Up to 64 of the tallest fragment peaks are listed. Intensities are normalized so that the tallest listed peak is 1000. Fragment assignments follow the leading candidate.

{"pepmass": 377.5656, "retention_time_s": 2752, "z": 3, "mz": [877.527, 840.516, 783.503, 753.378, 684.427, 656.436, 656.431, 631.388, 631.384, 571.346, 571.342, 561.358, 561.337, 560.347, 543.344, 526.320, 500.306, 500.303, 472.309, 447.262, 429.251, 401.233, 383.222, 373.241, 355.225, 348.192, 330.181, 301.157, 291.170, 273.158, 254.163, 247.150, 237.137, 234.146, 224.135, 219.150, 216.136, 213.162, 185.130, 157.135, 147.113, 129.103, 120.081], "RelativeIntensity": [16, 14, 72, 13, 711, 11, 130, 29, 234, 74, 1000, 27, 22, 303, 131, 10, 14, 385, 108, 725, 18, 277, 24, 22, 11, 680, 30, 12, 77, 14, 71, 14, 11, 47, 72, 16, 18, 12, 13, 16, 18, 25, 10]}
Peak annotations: 120.081 Imm-F, 129.103 y1-H2O, 147.113 y1, 157.135 int. AI-CO, 185.130 int. AI, 213.162 int. IV, 216.136 y2-H2O, 224.135 y5++, 234.146 y2, 237.137 b2-NH3, 254.163 b2, 273.158 y3-H2O, 291.170 y3, 330.181 y4-H2O, 348.192 y4, 373.241 a3, 383.222 b3-H2O, 401.233 b3, 429.251 y5-H2O, 447.262 y5, 472.309 a4, 500.303 b4, 543.344 a5, 560.347 y6, 571.342 b5, 631.384 y7, 656.431 a6, 684.427 b6, 783.503 b7, 840.516 b8, 877.527 y9
Peptide candidates:
#1 RPFVAIVGGSK, probability 0.99
Elemental formula: C52H87N15O13
Theoretical neutral mass: 1129.6608 Da
Matched intensity: 95%
Cleavages seen: 9 of 10
Measured neutral mass: 1129.675 Da

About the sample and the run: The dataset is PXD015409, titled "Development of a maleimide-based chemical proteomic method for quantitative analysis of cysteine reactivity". The sample derives from Chlamydomonas reinhardtii. Conditions of this sample: strain: CC-2895 6145c mt-; genotype: wild type; material: cells; medium: Tris-acetate-phosphate (TAP); time: mid-log phase; treatment: N-propargylmaleimide labelling. Proteins were proteolysed with trypsin. Acquisition instrument: TripleTOF 5600.